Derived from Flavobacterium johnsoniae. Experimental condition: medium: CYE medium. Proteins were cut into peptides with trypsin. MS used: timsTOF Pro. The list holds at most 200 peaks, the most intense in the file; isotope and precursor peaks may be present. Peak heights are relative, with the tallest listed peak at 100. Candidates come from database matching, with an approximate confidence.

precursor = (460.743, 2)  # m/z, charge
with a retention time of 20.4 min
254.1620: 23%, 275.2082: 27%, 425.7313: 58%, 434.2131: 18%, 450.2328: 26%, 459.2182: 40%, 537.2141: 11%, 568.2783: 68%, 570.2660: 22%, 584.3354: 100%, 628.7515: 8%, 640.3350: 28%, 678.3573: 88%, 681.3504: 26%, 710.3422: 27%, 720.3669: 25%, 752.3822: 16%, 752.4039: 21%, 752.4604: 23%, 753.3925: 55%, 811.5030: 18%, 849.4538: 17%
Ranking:
1. APAIYETR (confidence 0.90)
Mods: none; Bonds covered: 4 of 7; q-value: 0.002
Ions assigned:
568.2783 y4
681.3504 y5
752.4039 y6
849.4538 y7